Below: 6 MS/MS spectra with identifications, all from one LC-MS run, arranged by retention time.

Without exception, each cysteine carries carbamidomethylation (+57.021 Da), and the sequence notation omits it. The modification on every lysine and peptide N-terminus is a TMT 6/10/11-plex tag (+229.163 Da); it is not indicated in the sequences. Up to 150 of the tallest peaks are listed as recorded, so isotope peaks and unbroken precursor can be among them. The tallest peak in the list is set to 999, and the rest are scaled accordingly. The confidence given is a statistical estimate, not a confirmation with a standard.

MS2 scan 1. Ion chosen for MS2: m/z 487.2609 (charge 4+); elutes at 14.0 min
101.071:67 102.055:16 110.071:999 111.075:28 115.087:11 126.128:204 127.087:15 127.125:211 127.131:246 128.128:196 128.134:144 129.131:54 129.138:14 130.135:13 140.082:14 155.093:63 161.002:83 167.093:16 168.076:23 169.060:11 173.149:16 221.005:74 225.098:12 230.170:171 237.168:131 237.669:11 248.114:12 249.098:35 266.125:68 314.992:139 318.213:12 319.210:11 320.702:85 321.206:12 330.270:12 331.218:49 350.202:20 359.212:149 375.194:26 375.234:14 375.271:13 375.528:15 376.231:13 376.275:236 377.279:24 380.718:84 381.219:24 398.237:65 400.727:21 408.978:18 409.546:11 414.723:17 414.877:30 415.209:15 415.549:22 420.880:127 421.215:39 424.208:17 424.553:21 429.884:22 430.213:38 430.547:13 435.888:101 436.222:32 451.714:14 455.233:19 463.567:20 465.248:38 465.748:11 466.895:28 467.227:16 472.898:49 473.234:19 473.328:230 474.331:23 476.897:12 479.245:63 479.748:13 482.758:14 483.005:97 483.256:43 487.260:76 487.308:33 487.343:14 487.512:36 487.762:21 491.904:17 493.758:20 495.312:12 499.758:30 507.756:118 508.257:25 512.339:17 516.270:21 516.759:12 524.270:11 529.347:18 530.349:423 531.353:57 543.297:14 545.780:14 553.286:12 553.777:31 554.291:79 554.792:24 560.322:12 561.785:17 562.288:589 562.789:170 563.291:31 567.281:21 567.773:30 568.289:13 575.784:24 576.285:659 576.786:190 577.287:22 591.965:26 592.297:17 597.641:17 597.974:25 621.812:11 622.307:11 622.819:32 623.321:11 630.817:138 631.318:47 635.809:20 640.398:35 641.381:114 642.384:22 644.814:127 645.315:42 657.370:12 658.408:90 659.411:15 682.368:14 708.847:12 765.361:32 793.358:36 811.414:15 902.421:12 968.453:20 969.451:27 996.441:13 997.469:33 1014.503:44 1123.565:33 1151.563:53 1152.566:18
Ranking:
1. EPSREEGHHQGPK, 99%
Intensity explained: 66% | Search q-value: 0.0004 | Species: Rattus norvegicus | Neutral mass: 1945.014 Da
Ions assigned: 376.28 = y1, 473.33 = y2, 237.17 = y2^2, 530.35 = y3, 658.41 = y4, 398.24 = y5^2, 359.21 = b1, 543.30 = b3, 350.20 = b4^2, 414.72 = b5^2, 479.25 = b6^2, 1014.50 = b7, 507.76 = b7^2, 1151.56 = b8, 576.29 = b8^2, 644.81 = b9^2, 430.21 = b9^3, 708.85 = b10^2, 472.90 = b10^3, 491.90 = b11^3, 512.34 = y3-18, 640.40 = y4-18, 641.38 = y4-17, 682.37 = b4-17, 811.41 = b5-17, 997.47 = b7-17, 567.28 = b8-18^2, 567.77 = b8-17^2, 635.81 = b9-18^2, 331.22 = a1, 1123.57 = a8, 482.76 = precursor-18^4, 483.01 = precursor-17^4, 487.26 = precursor^4, 266.13 = internal HQ, 101.07 = immonium Q, 102.06 = immonium E, 110.07 = immonium H, 230.17 = tag ion, 126.13 = tag reporter, 127.13 = tag reporter, 127.13 = tag reporter, 128.13 = tag reporter, 128.13 = tag reporter, 129.13 = tag reporter, 129.14 = tag reporter, 130.14 = tag reporter, 111.08 = immonium H+i, 237.67 = y2^2+i, 377.28 = y1+i, 430.55 = b9^3+i, 473.23 = b10^3+i, 474.33 = y2+i, 479.75 = b6^2+i, 483.26 = precursor-17^4+i, 487.51 = precursor^4+i, 487.76 = precursor^4+2i, 508.26 = b7^2+i, 531.35 = y3+i, 576.79 = b8^2+i, 577.29 = b8^2+2i, 642.38 = y4-17+i, 645.32 = b9^2+i, 659.41 = y4+i, 1152.57 = b8+i

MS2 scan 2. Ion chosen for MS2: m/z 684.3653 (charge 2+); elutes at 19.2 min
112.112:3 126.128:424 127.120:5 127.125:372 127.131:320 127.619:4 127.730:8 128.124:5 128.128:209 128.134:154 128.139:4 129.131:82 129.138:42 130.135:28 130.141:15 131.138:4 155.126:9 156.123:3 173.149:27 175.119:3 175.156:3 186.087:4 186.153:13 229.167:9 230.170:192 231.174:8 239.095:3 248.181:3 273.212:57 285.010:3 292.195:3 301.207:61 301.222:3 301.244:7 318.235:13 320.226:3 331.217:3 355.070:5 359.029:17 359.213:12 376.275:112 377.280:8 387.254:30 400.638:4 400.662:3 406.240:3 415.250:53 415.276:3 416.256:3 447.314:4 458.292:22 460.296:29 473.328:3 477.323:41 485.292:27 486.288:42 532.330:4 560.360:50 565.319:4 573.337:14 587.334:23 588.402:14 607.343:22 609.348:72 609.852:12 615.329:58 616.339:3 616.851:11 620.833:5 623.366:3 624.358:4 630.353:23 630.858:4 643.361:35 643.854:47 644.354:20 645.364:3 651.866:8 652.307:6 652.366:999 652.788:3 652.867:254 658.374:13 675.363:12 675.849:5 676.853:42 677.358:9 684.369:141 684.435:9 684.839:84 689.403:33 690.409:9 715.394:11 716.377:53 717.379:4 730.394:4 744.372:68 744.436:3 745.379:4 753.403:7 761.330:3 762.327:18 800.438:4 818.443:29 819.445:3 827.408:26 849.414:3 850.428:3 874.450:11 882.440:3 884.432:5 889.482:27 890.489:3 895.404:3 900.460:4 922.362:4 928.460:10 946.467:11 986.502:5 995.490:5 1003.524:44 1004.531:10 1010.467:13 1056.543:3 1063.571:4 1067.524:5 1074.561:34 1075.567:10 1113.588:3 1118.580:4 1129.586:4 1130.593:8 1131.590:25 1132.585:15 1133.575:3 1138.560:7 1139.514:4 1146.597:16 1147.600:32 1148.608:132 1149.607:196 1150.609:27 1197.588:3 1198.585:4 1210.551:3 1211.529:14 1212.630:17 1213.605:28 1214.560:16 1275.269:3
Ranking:
1. ANAEEM(ox)TK, 99%
Intensity explained: 75% | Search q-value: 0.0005 | Neutral mass: 1366.716 Da
Ions assigned: 376.28 = y1, 477.32 = y2, 624.36 = y3, 753.40 = y4, 882.44 = y5, 1067.52 = y7, 301.21 = b1, 415.25 = b2, 486.29 = b3, 615.33 = b4, 744.37 = b5, 460.30 = y2-17, 560.36 = y3-64, 689.40 = y4-64, 818.44 = y5-64, 889.48 = y6-64, 1003.52 = y7-64, 827.41 = b6-64, 928.46 = b7-64, 273.21 = a1, 387.25 = a2, 458.29 = a3, 587.33 = a4, 716.38 = a5, 652.37 = precursor-64^2, 675.36 = precursor-18^2, 675.85 = precursor-17^2, 684.37 = precursor^2, 230.17 = tag ion, 126.13 = tag reporter, 127.12 = tag reporter, 127.13 = tag reporter, 127.13 = tag reporter, 128.12 = tag reporter, 128.13 = tag reporter, 128.13 = tag reporter, 128.14 = tag reporter, 129.13 = tag reporter, 129.14 = tag reporter, 130.14 = tag reporter, 130.14 = tag reporter, 131.14 = tag reporter, 231.17 = tag ion+i, 377.28 = y1+i, 416.26 = b2+i, 652.87 = precursor-64^2+i, 690.41 = y4-64+i, 717.38 = a5+i, 745.38 = b5+i, 819.45 = y5-64+i, 890.49 = y6-64+i, 1004.53 = y7-64+i
Likely also present: ECGADCAK [z=2] - 447.31 = y2, 607.34 = y3, 762.33 = b5, 850.43 = y6, 922.36 = b6

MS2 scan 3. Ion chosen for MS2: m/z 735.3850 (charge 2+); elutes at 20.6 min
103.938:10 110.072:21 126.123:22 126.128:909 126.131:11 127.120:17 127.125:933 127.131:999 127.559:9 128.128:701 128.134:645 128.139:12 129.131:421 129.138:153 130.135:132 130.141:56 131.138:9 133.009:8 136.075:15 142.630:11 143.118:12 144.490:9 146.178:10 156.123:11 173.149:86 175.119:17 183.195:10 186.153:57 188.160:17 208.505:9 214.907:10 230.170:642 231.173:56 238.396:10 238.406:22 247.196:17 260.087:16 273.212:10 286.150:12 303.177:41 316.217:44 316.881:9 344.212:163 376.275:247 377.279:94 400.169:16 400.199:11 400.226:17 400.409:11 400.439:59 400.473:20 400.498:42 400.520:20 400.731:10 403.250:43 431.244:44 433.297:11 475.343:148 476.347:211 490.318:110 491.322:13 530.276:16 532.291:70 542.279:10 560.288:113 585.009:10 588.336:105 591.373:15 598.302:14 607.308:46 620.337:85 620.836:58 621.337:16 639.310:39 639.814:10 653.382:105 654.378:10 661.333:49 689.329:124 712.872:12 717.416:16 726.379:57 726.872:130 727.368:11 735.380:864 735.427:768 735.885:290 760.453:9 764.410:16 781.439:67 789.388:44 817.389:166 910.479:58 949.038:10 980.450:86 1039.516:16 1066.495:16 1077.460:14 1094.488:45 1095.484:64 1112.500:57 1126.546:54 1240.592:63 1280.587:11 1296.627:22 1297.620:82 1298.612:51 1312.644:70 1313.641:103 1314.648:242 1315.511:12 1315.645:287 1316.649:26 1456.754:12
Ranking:
1. NSEEQYNK, 99%
Intensity explained: 73% | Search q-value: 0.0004 | Species: Rattus norvegicus | Neutral mass: 1468.755 Da
Ions assigned: 376.28 = y1, 490.32 = y2, 653.38 = y3, 781.44 = y4, 910.48 = y5, 1039.52 = y6, 1126.55 = y7, 344.21 = b1, 431.24 = b2, 560.29 = b3, 689.33 = b4, 817.39 = b5, 980.45 = b6, 1094.49 = b7, 764.41 = y4-17, 542.28 = b3-18, 1077.46 = b7-17, 316.22 = a1, 403.25 = a2, 532.29 = a3, 661.33 = a4, 789.39 = a5, 1066.50 = a7, 726.38 = precursor-18^2, 726.87 = precursor-17^2, 735.38 = precursor^2, 136.08 = immonium Y, 230.17 = tag ion, 126.12 = tag reporter, 126.13 = tag reporter, 126.13 = tag reporter, 127.12 = tag reporter, 127.13 = tag reporter, 127.13 = tag reporter, 128.13 = tag reporter, 128.13 = tag reporter, 128.14 = tag reporter, 129.13 = tag reporter, 129.14 = tag reporter, 130.14 = tag reporter, 130.14 = tag reporter, 131.14 = tag reporter, 231.17 = tag ion+i, 377.28 = y1+i, 491.32 = y2+i, 727.37 = precursor-17^2+i, 735.89 = precursor^2+i

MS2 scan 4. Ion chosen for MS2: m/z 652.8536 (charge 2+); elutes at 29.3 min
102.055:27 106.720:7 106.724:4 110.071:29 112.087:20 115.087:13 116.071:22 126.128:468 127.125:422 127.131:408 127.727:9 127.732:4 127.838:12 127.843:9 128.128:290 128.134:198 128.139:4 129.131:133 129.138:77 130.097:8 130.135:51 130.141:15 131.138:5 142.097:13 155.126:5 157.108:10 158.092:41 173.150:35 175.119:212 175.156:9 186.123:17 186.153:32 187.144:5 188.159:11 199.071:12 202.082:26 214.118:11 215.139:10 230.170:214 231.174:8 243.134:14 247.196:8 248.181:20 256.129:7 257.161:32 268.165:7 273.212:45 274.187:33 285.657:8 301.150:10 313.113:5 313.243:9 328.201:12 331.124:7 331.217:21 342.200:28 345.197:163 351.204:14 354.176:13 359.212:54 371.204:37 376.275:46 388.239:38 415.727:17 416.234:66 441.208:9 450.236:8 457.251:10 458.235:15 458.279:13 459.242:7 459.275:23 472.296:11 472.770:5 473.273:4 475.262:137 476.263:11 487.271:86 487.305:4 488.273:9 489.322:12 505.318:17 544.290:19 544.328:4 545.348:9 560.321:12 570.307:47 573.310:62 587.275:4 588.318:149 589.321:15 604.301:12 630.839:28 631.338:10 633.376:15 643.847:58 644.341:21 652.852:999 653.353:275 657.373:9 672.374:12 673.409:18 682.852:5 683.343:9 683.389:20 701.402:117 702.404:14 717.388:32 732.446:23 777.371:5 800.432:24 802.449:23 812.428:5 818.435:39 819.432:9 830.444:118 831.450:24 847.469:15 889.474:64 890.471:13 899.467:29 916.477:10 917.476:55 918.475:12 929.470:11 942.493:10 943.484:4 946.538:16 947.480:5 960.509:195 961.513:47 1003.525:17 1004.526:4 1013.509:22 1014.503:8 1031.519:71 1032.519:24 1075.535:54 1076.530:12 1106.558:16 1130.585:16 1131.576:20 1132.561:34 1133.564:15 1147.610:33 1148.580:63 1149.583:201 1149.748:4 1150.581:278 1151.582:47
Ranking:
1. DAATLESNVR, 99%
Intensity explained: 78% | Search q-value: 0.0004 | Species: Rattus norvegicus | Neutral mass: 1303.693 Da
Ions assigned: 175.12 = y1, 274.19 = y2, 475.26 = y4, 604.30 = y5, 717.39 = y6, 818.44 = y7, 889.47 = y8, 960.51 = y9, 345.20 = b1, 416.23 = b2, 487.27 = b3, 588.32 = b4, 701.40 = b5, 830.44 = b6, 917.48 = b7, 1031.52 = b8, 1130.59 = b9, 157.11 = y1-18, 158.09 = y1-17, 257.16 = y2-17, 371.20 = y3-17, 457.25 = y4-18, 458.24 = y4-17, 587.28 = y5-17, 800.43 = y7-18, 942.49 = y9-18, 943.48 = y9-17, 570.31 = b4-18, 683.39 = b5-18, 812.43 = b6-18, 899.47 = b7-18, 1013.51 = b8-18, 388.24 = a2, 459.28 = a3, 560.32 = a4, 673.41 = a5, 802.45 = a6, 1003.53 = a8, 643.85 = precursor-18^2, 644.34 = precursor-17^2, 652.85 = precursor^2, 186.12 = internal NV-28, 187.14 = internal TL-28, 202.08 = internal SN, 214.12 = internal NV, 215.14 = internal TL, 243.13 = internal LE, 301.15 = internal SNV, 313.11 = internal ESN-18, 331.12 = internal ESN, 102.06 = immonium E, 112.09 = immonium R-17, 230.17 = tag ion, 126.13 = tag reporter, 127.13 = tag reporter, 127.13 = tag reporter, 128.13 = tag reporter, 128.13 = tag reporter, 128.14 = tag reporter, 129.13 = tag reporter, 129.14 = tag reporter, 130.14 = tag reporter, 130.14 = tag reporter, 131.14 = tag reporter, 231.17 = tag ion+i, 459.24 = y4-17+i, 476.26 = y4+i, 488.27 = b3+i, 589.32 = b4+i, 653.35 = precursor^2+i, 702.40 = b5+i, 819.43 = y7+i, 831.45 = b6+i, 890.47 = y8+i, 918.48 = b7+i, 961.51 = y9+i, 1004.53 = a8+i, 1032.52 = b8+i

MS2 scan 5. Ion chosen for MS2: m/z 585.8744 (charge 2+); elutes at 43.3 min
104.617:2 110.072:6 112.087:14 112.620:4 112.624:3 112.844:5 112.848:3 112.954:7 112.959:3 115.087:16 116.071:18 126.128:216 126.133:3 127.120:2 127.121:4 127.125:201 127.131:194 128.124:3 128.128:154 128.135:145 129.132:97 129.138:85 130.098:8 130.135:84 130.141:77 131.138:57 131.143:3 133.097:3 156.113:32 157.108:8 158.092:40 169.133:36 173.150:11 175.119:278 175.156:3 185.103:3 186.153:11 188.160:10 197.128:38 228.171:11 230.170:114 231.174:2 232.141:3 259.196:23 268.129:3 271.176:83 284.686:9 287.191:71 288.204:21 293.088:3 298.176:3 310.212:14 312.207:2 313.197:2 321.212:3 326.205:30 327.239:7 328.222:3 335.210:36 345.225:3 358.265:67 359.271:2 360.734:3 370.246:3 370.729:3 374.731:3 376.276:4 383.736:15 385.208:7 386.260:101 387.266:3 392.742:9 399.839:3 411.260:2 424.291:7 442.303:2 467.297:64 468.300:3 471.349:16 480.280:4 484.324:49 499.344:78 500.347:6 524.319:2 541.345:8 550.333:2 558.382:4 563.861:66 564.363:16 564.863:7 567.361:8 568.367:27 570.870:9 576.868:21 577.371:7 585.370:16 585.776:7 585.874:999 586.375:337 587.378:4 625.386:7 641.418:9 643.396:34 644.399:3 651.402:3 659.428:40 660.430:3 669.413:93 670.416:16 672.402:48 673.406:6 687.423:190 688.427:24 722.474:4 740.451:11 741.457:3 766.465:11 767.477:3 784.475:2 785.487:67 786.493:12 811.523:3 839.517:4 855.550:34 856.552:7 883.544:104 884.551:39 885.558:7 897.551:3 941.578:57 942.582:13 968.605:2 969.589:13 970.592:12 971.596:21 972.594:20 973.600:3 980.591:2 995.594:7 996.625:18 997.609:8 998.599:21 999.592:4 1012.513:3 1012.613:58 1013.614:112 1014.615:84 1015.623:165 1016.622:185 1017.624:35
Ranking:
1. GVISTPVIR, 99%
Intensity explained: 77% | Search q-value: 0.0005 | Neutral mass: 1169.734 Da
Ions assigned: 175.12 = y1, 288.20 = y2, 484.32 = y4, 672.40 = y6, 785.49 = y7, 287.19 = b1, 386.26 = b2, 499.34 = b3, 687.42 = b5, 784.48 = b6, 883.54 = b7, 996.63 = b8, 157.11 = y1-18, 158.09 = y1-17, 271.18 = y2-17, 370.25 = y3-17, 467.30 = y4-17, 567.36 = y5-18, 568.37 = b4-18, 669.41 = b5-18, 766.47 = b6-18, 259.20 = a1, 358.27 = a2, 471.35 = a3, 659.43 = a5, 855.55 = a7, 576.87 = precursor-18^2, 585.87 = precursor^2, 169.13 = internal PV-28, 197.13 = internal PV, 298.18 = internal TPV, 310.21 = internal PVI, 385.21 = internal STPV, 411.26 = internal TPVI, 112.09 = immonium R-17, 230.17 = tag ion, 126.13 = tag reporter, 126.13 = tag reporter, 127.12 = tag reporter, 127.12 = tag reporter, 127.13 = tag reporter, 127.13 = tag reporter, 128.12 = tag reporter, 128.13 = tag reporter, 128.14 = tag reporter, 129.13 = tag reporter, 129.14 = tag reporter, 130.14 = tag reporter, 130.14 = tag reporter, 131.14 = tag reporter, 131.14 = tag reporter, 231.17 = tag ion+i, 359.27 = a2+i, 387.27 = b2+i, 468.30 = y4-17+i, 500.35 = b3+i, 577.37 = precursor-18^2+i, 586.38 = precursor^2+i, 660.43 = a5+i, 670.42 = b5-18+i, 673.41 = y6+i, 688.43 = b5+i, 786.49 = y7+i, 856.55 = a7+i, 884.55 = b7+i, 885.56 = b7+2i

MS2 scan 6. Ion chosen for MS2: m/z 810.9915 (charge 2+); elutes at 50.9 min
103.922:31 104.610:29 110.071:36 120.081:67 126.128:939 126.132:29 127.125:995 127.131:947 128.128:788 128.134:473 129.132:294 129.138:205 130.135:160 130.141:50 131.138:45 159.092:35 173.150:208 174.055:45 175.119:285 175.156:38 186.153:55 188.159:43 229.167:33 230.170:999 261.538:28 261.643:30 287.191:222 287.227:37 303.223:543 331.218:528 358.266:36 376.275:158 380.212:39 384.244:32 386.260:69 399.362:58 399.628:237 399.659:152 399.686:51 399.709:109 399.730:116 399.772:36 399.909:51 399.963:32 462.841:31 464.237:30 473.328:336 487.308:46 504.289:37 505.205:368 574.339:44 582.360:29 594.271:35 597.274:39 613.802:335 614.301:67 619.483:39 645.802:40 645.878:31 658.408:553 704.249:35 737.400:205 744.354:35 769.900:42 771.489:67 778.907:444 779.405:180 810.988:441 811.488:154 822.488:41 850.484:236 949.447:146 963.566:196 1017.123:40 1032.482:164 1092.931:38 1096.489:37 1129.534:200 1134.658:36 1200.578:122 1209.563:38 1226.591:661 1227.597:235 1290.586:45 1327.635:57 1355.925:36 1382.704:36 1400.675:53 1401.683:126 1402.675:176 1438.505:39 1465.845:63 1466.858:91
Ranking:
1. GVTSYLLPGQK, 99%
Intensity explained: 53% | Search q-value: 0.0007 | Neutral mass: 1619.968 Da
Ions assigned: 376.28 = y1, 658.41 = y4, 771.49 = y5, 1134.66 = y8, 287.19 = b1, 386.26 = b2, 487.31 = b3, 574.34 = b4, 737.40 = b5, 850.48 = b6, 963.57 = b7, 358.27 = a2, 822.49 = a6, 810.99 = precursor^2, 230.17 = tag ion, 126.13 = tag reporter, 126.13 = tag reporter, 127.13 = tag reporter, 127.13 = tag reporter, 128.13 = tag reporter, 128.13 = tag reporter, 129.13 = tag reporter, 129.14 = tag reporter, 130.14 = tag reporter, 130.14 = tag reporter, 131.14 = tag reporter, 811.49 = precursor^2+i

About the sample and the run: Sample source (organism): Rattus norvegicus. The peptides come from proteins digested with trypsin. Acquired on Q Exactive with HCD.